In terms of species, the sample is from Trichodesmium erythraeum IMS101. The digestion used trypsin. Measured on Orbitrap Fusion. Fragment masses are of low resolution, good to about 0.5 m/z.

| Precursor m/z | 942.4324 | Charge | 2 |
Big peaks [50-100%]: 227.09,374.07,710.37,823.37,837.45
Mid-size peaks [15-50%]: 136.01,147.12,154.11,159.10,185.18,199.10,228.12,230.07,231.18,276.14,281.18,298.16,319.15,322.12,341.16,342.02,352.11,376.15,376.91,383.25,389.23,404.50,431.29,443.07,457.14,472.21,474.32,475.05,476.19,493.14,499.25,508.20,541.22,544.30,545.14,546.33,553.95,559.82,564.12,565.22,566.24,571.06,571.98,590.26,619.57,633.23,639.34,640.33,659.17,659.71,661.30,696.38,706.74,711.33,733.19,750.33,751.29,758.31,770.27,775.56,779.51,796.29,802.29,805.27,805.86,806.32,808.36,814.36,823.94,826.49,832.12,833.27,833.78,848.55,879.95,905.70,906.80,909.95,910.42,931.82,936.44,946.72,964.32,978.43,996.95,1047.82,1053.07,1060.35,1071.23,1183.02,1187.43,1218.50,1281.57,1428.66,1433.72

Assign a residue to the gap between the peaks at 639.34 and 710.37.
Between the peaks lies a gap of 71.03, matching alanine (A), for which the residue mass is 71.04.

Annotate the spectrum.
147.12 = y_1, 276.14 = y_2, 389.23 = y_3, 476.19 = y_4, 639.34 = y_5, 710.37 = y_6, 823.37 = y_7, 936.44 = y_8, 1281.57 = y_11, 1428.66 = y_12, 779.51 = y_13++, 230.07 = b_2, 802.29 = b_7-NH3, 136.01 = Imm-Y, 711.33 = y_6 isotope

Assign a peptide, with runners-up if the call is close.
DNPEM(+15.99)TDELLAYSLEK
P(correct): 0.99

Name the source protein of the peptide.
Putative secreted protein (Tery_0706, Q118D4), residues 269 to 284.

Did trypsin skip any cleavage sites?
None.

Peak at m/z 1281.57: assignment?
Ion: y_11. m/z: 1281.57. Corresponds to the last 11 residues (TDELLAYSLEK), charge 1+.